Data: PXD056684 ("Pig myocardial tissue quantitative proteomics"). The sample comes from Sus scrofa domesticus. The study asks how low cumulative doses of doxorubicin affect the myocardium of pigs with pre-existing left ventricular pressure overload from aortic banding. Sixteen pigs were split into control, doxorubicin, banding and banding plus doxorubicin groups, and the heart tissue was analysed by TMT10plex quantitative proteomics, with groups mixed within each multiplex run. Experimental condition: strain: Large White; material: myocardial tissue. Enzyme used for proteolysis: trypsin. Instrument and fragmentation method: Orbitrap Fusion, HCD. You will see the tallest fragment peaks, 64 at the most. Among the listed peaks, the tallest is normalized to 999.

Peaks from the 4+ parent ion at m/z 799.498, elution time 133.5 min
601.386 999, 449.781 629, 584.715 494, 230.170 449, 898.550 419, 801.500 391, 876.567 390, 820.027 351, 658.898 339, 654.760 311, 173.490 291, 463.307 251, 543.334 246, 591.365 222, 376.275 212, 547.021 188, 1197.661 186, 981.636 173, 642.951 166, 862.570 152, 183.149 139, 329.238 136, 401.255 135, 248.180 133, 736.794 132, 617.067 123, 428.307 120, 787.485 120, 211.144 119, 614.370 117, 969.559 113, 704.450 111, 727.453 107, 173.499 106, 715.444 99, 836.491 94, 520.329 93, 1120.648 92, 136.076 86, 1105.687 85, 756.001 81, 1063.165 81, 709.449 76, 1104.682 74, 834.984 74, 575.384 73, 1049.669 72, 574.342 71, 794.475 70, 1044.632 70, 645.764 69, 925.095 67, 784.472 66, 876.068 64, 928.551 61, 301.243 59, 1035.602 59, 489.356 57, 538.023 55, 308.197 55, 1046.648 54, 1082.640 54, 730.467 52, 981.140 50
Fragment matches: y1 (376.275) | y2 (463.307) | y3 (591.365) | y4 (704.450) | y5 (801.500) | y5 2+ (401.255) | y6 (898.550) | y6 2+ (449.781) | b5 2+ (642.951) | b7 2+ (756.001) | b8 2+ (820.027) | b8 3+ (547.021) | b9 2+ (876.567) | b9 3+ (584.715) | b10 2+ (925.095) | b10 3+ (617.067) | b11 2+ (981.636) | b11 3+ (654.760) | b12 2+ (1063.165) | y3-NH3 (574.342) | y5-NH3 (784.472) | b13-H2O 2+ (1104.682) | internal-LP-CO (183.149) | internal-LP (211.144) | internal-PPL (308.197) | Y immonium (136.076) | cleaved tag (230.170)
Proposed sequence: (tmt)-K(tmt)QLVK(tmt)PEQLPIYTAPPLQSK(tmt) - 99%
Monoisotopic mass: 3193.9614 Da; Explained intensity: 55%; Backbone bonds with an ion: 13 of 19; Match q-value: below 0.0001